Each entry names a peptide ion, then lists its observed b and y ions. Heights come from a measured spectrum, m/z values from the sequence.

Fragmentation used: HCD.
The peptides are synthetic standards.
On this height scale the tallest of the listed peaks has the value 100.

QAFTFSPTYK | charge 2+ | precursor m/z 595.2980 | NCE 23
mz 595.287 rel 100 id b5
mz 990.493 rel 45 id y8
mz 742.377 rel 41 id y6
mz 843.425 rel 35 id y7
mz 508.277 rel 17 id y4
mz 200.103 rel 14 id b2
mz 347.171 rel 9 id b3
mz 495.750 rel 6 id y8 2+
mz 422.216 rel 6 id y7 2+
mz 1061.530 rel 6 id y9
mz 147.113 rel 5 id y1
mz 310.176 rel 3 id y2
mz 448.219 rel 2 id b4
mz 411.224 rel 1 id y3

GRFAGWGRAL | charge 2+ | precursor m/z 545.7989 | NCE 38
mz 489.257 rel 100 id b5
mz 730.399 rel 38 id y7
mz 659.362 rel 37 id y6
mz 877.468 rel 35 id y8
mz 444.733 rel 19 id b8 2+
mz 675.336 rel 17 id b6
mz 132.102 rel 15 id y1
mz 214.130 rel 15 id b2
mz 732.358 rel 13 id b7
mz 203.139 rel 11 id y2
mz 416.262 rel 10 id y4
mz 432.235 rel 8 id b4
mz 602.341 rel 8 id y5
mz 517.288 rel 3 id y9 2+
mz 361.198 rel 3 id b3
mz 480.252 rel 2 id b9 2+
mz 338.172 rel 2 id b6 2+
mz 888.459 rel 2 id b8
mz 359.240 rel 1 id y3
mz 366.682 rel 1 id b7 2+

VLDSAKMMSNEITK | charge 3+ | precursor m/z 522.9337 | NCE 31
mz 677.821 rel 100 id y12 2+
mz 734.363 rel 48 id y13 2+
mz 953.443 rel 25 id y8
mz 620.307 rel 21 id y11 2+
mz 822.403 rel 18 id y7
mz 213.160 rel 17 id b2
mz 248.160 rel 16 id y2
mz 691.362 rel 13 id y6
mz 541.273 rel 12 id y9 2+
mz 147.113 rel 10 id y1
mz 576.791 rel 5 id y10 2+
mz 1081.538 rel 4 id y9
mz 361.245 rel 4 id y3
mz 604.330 rel 3 id y5
mz 328.187 rel 2 id b3
mz 490.287 rel 2 id y4
mz 745.391 rel 1 id b7
mz 486.256 rel 1 id b5
mz 1152.575 rel 1 id y10

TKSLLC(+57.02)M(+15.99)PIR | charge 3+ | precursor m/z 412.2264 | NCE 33
mz 385.256 rel 100 id y3
mz 175.119 rel 47 id y1
mz 532.291 rel 13 id y4
mz 288.203 rel 12 id y2
mz 430.266 rel 11 id b4
mz 230.150 rel 11 id b2
mz 543.350 rel 10 id b5
mz 692.322 rel 8 id y5
mz 193.132 rel 7 id y3 2+
mz 703.381 rel 4 id b6
mz 317.182 rel 4 id b3
mz 503.265 rel 4 id y8 2+
mz 346.665 rel 3 id y5 2+
mz 805.406 rel 2 id y6
mz 474.238 rel 2 id b8 2+
mz 272.179 rel 2 id b5 2+
mz 352.194 rel 1 id b6 2+
mz 159.095 rel 1 id b3 2+

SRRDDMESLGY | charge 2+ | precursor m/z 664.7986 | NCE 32
mz 315.651 rel 100 id b5 2+
mz 445.693 rel 70 id b7 2+
mz 489.209 rel 67 id b8 2+
mz 239.103 rel 59 id y2
mz 182.081 rel 52 id y1
mz 574.262 rel 42 id b10 2+
mz 630.295 rel 38 id b5
mz 545.751 rel 27 id b9 2+
mz 515.268 rel 15 id b4
mz 699.302 rel 15 id y6

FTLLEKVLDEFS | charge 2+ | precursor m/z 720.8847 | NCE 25
mz 1188.651 rel 100 id b10
mz 253.118 rel 60 id y2
mz 944.582 rel 42 id b8
mz 966.478 rel 40 id y8
mz 1079.562 rel 39 id y9
mz 1192.646 rel 38 id y10
mz 249.123 rel 38 id b2
mz 594.829 rel 33 id b10 2+
mz 1059.609 rel 23 id b9
mz 831.497 rel 20 id b7
mz 837.435 rel 17 id y7
mz 362.207 rel 16 id b3
mz 604.334 rel 15 id b5
mz 475.292 rel 12 id b4
mz 497.188 rel 12 id y4
mz 668.363 rel 11 id b11 2+
mz 530.308 rel 9 id b9 2+
mz 106.050 rel 8 id y1
mz 610.272 rel 5 id y5
mz 1293.694 rel 5 id y11
mz 1335.719 rel 4 id b11
mz 382.161 rel 4 id y3
mz 709.340 rel 4 id y6
mz 596.827 rel 4 id y10 2+

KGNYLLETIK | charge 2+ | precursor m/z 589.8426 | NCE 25
mz 1050.583 rel 100 id y9
mz 147.113 rel 47 id y1
mz 1032.572 rel 44 id b9
mz 919.488 rel 34 id b8
mz 361.245 rel 28 id y3
mz 818.441 rel 27 id b7
mz 716.455 rel 25 id y6
mz 603.371 rel 24 id y5
mz 993.562 rel 19 id y8
mz 879.519 rel 16 id y7
mz 260.197 rel 15 id y2
mz 490.287 rel 11 id y4
mz 576.314 rel 10 id b5
mz 689.398 rel 10 id b6
mz 186.124 rel 9 id b2
mz 460.248 rel 6 id b8 2+
mz 300.167 rel 5 id b3
mz 463.230 rel 4 id b4

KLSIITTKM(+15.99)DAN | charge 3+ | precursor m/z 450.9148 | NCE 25
mz 133.061 rel 100 id y1
mz 442.302 rel 85 id b4
mz 574.323 rel 58 id b10 2+
mz 555.386 rel 48 id b5
mz 796.351 rel 42 id y7
mz 609.842 rel 30 id b11 2+
mz 695.303 rel 25 id y6
mz 594.255 rel 13 id y5
mz 328.721 rel 12 id b6 2+
mz 656.434 rel 8 id b6
mz 885.577 rel 7 id b8
mz 348.155 rel 7 id y6 2+
mz 516.810 rel 6 id b9 2+
mz 398.679 rel 6 id y7 2+

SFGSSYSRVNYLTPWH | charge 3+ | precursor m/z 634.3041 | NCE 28
mz 833.902 rel 100 id y14 2+
mz 156.077 rel 71 id y1
mz 439.209 rel 69 id y3
mz 235.108 rel 45 id b2
mz 761.875 rel 22 id y12 2+
mz 718.359 rel 22 id y11 2+
mz 540.257 rel 21 id y4
mz 805.392 rel 20 id y13 2+
mz 292.129 rel 17 id b3
mz 636.828 rel 11 id y10 2+
mz 816.404 rel 10 id y6
mz 342.156 rel 9 id y2
mz 653.341 rel 4 id y5
mz 379.161 rel 2 id b4
mz 907.436 rel 2 id y15 2+
mz 971.458 rel 1 id b9

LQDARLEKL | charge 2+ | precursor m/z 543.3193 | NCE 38
mz 844.489 rel 100 id y7
mz 132.102 rel 64 id y1
mz 260.197 rel 60 id y2
mz 729.462 rel 56 id y6
mz 972.547 rel 47 id y8
mz 584.315 rel 29 id b5
mz 826.442 rel 24 id b7
mz 477.772 rel 20 id b8 2+
mz 242.150 rel 20 id b2

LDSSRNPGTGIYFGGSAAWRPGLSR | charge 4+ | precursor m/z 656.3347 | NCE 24
mz 762.889 rel 100 id y14 2+
mz 681.357 rel 91 id y13 2+
mz 607.823 rel 83 id y12 2+
mz 798.740 rel 21 id y23 3+
mz 549.781 rel 16 id b11 2+
mz 508.928 rel 15 id y14 3+
mz 493.239 rel 15 id b10 2+
mz 631.312 rel 15 id b12 2+
mz 985.470 rel 15 id b10
mz 847.942 rel 14 id y16 2+
mz 650.671 rel 14 id y19 3+
mz 1098.554 rel 14 id b11
mz 579.312 rel 13 id y11 2+
mz 837.083 rel 9 id y24 3+
mz 750.035 rel 9 id b22 3+
mz 229.118 rel 8 id b2
mz 454.574 rel 7 id y13 3+
mz 673.326 rel 7 id b6
mz 731.027 rel 7 id b21 3+
mz 898.466 rel 6 id y17 2+
mz 599.313 rel 6 id y17 3+
mz 928.448 rel 6 id b9
mz 704.846 rel 5 id b13 2+
mz 464.728 rel 4 id b9 2+
mz 175.119 rel 4 id y1
mz 827.401 rel 4 id b8
mz 733.357 rel 4 id b14 2+
mz 769.730 rel 3 id y22 3+
mz 414.204 rel 3 id b8 2+
mz 1261.617 rel 3 id b12
mz 926.976 rel 2 id y18 2+
mz 787.729 rel 2 id b23 3+
mz 507.286 rel 2 id y9 2+
mz 559.283 rel 2 id b5
mz 471.767 rel 1 id y8 2+
mz 546.623 rel 1 id y15 3+
mz 436.248 rel 1 id y7 2+
mz 618.320 rel 1 id y18 3+

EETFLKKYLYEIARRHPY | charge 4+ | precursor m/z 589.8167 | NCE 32
mz 602.815 rel 100 id y9 2+
mz 659.357 rel 67 id y10 2+
mz 700.058 rel 58 id y16 3+
mz 740.888 rel 53 id y11 2+
mz 617.353 rel 38 id y14 3+
mz 579.658 rel 36 id y13 3+
mz 666.375 rel 32 id y15 3+
mz 521.283 rel 28 id y8 2+
mz 804.936 rel 28 id y12 2+
mz 279.134 rel 21 id y2
mz 456.762 rel 17 id y7 2+
mz 536.960 rel 12 id y12 3+
mz 182.081 rel 11 id y1
mz 868.983 rel 11 id y13 2+
mz 259.092 rel 11 id b2
mz 743.072 rel 10 id y17 3+
mz 925.525 rel 7 id y14 2+
mz 494.261 rel 6 id y11 3+
mz 576.819 rel 4 id b9 2+
mz 416.193 rel 3 id y3
mz 572.294 rel 2 id y4
mz 360.140 rel 2 id b3
mz 439.907 rel 2 id y10 3+
mz 402.212 rel 2 id y9 3+
mz 725.729 rel 1 id b17 3+
mz 400.220 rel 1 id y6 2+
mz 748.388 rel 1 id b6

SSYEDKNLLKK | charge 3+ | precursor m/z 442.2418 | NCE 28
mz 575.827 rel 100 id y9 2+
mz 619.343 rel 51 id y10 2+
mz 175.071 rel 23 id b2
mz 494.295 rel 20 id y8 2+
mz 147.113 rel 15 id y1
mz 858.541 rel 13 id y7
mz 429.774 rel 12 id y7 2+
mz 275.208 rel 10 id y2
mz 615.419 rel 9 id y5
mz 388.292 rel 8 id y3
mz 987.583 rel 7 id y8
mz 501.376 rel 5 id y4
mz 372.261 rel 5 id y6 2+
mz 743.514 rel 5 id y6
mz 824.342 rel 3 id b7
mz 937.426 rel 2 id b8
mz 338.135 rel 2 id b3
mz 251.192 rel 1 id y4 2+
mz 582.204 rel 1 id b5
mz 308.213 rel 1 id y5 2+
mz 710.299 rel 1 id b6
mz 467.177 rel 1 id b4
mz 589.806 rel 1 id b10 2+

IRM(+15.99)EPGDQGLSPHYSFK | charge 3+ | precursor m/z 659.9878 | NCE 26
mz 778.388 rel 100 id y6
mz 865.420 rel 88 id y7
mz 500.729 rel 70 id b9 2+
mz 815.372 rel 55 id b7
mz 1000.452 rel 47 id b9
mz 1035.526 rel 42 id y9
mz 389.698 rel 42 id y6 2+
mz 546.270 rel 33 id b4
mz 433.214 rel 30 id y7 2+
mz 408.189 rel 29 id b7 2+
mz 472.219 rel 28 id b8 2+
mz 600.788 rel 25 id b11 2+
mz 544.277 rel 24 id y4
mz 681.336 rel 18 id y5
mz 381.213 rel 17 id y3
mz 717.843 rel 16 id b13 2+
mz 518.267 rel 16 id y9 2+
mz 147.113 rel 16 id y1
mz 943.430 rel 15 id b8
mz 716.846 rel 15 id y13 2+
mz 557.271 rel 15 id b10 2+
mz 978.504 rel 13 id y8
mz 341.171 rel 13 id y5 2+
mz 1113.536 rel 12 id b10
mz 582.296 rel 11 id y10 2+
mz 700.345 rel 11 id b6
mz 1200.568 rel 11 id b11
mz 799.375 rel 10 id b14 2+
mz 489.756 rel 9 id y8 2+
mz 294.181 rel 8 id y2
mz 842.891 rel 7 id b15 2+
mz 916.425 rel 6 id b16 2+
mz 649.314 rel 4 id b12 2+
mz 270.192 rel 4 id b2
mz 322.165 rel 4 id b5 2+
mz 1163.584 rel 3 id y10
mz 639.809 rel 3 id y11 2+
mz 350.676 rel 3 id b6 2+
mz 417.228 rel 2 id b3
mz 273.639 rel 2 id b4 2+
mz 643.323 rel 1 id b5
mz 1335.633 rel 1 id y12
mz 781.368 rel 1 id y14 2+